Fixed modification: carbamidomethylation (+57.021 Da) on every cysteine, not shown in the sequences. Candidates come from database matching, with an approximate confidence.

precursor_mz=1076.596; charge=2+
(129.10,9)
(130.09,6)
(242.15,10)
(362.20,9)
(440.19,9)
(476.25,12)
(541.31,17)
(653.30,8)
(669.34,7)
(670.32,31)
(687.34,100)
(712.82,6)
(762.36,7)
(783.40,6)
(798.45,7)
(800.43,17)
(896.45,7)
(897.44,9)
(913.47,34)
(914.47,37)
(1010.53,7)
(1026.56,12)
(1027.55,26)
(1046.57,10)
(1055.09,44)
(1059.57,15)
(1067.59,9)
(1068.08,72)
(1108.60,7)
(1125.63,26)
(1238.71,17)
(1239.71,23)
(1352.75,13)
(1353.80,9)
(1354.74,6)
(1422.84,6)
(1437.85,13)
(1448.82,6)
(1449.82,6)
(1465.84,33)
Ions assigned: y3 +NTK at 362.20; y4 +N at 476.25; y6 +PN at 687.34; y7 +L at 800.43; y8 +N at 914.47; y9 +I at 1027.55; y11 +LV at 1239.71; y12 +D at 1354.74; b4 at 541.31; b7 +GSI at 798.45; b8 +D at 913.47; b9 +L at 1026.56; b10 +V at 1125.63; b11 +I at 1238.71; b12 +N at 1352.75; b13 +L at 1465.84; y1-NH3 at 130.09; y6-H2O at 669.34; y6-NH3 at 670.32; y7-NH3 at 783.40; y8-NH3 at 897.44; y9-NH3 at 1010.53; y13-H2O at 1449.82; b8-NH3 at 896.45; b10-NH3 at 1108.60; b13-NH3 at 1448.82; a1 at 129.10; a13 at 1437.85; parent-H2O^2 at 1067.59; parent-NH3^2 at 1068.08; internal PNNN at 440.19
Candidate sequences:
1) [+43.0058]-LIRDGSIDLVINLPNNNTK (confident, 99%)
PTMs: carbamylation on the N-terminus; Molecular formula: C92H158N28O31; Theoretical neutral mass: 2151.1648 Da; Bonds covered: 10 of 18; From protein: Carbamoyl-phosphate synthase [ammonia], mitochondrial (CPS1, P31327); Taxon: Homo sapiens; Neutral mass: 2151.177 Da; Order not shown by the fragments: L1-D4, G5-I7, P14-N15, N17-K19

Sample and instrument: Source organism: Homo sapiens. Sample details: method: Q Exactive, LC-MS/MS. Digestion was done with trypsin. Which fragmentation method? HCD.